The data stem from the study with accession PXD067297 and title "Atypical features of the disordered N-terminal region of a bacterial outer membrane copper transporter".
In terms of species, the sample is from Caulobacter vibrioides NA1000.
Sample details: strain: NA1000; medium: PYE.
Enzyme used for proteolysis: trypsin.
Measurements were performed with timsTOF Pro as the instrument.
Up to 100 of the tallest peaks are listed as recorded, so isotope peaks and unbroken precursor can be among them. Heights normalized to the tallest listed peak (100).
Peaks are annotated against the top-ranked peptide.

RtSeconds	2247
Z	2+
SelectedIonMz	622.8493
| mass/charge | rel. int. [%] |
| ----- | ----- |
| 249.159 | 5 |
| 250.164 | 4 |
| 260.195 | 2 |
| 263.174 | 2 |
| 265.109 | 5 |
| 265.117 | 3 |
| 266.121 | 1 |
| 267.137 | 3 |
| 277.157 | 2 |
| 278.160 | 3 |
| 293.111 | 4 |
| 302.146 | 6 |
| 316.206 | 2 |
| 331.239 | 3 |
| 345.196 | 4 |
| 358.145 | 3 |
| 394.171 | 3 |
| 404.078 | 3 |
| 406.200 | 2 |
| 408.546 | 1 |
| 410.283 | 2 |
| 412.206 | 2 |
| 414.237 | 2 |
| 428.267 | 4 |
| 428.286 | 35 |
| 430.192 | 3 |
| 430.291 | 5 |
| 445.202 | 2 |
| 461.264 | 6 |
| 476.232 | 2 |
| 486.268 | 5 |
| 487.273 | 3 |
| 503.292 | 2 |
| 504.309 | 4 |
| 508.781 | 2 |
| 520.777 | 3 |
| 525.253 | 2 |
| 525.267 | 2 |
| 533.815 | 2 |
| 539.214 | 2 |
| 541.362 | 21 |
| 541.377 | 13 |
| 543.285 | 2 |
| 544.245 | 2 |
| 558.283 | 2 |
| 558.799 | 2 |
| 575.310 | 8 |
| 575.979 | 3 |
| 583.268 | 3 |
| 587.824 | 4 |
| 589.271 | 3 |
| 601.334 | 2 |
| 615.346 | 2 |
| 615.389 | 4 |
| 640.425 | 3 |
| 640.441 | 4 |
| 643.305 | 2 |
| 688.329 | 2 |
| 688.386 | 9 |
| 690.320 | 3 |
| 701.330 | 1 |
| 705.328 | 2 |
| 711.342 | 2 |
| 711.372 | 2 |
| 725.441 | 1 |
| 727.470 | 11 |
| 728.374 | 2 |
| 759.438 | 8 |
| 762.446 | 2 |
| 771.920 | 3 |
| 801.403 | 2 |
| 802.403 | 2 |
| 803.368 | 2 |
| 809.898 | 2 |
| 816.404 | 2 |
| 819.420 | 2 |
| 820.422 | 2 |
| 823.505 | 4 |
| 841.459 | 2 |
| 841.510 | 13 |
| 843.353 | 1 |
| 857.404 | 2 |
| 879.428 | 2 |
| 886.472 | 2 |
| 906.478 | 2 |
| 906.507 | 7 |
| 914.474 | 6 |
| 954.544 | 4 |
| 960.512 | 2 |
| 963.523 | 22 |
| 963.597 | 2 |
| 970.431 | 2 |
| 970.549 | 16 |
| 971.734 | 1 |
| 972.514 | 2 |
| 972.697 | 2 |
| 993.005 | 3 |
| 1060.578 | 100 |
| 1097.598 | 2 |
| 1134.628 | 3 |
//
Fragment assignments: y4 at 461.264; y5 at 575.310; y6 at 688.386; y7 at 759.438; y8 at 906.507; y9 at 963.523; y10 at 1060.578; b5 at 486.268; y5-NH3 at 558.283; internal-PGF at 302.146; b5 iso1 at 487.273
Peptide: ALPGFALNQSVK
How sure: almost certain
Alternatives: -
PTMs: none; Mass error: -6.8 ppm; Bonds covered: 7 of 11; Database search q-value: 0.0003; Protein: M28-family zinc peptidase (CCNA_02662, A0A0H3CB63); Position in protein: 266-277; Neutral mass: 1243.684 Da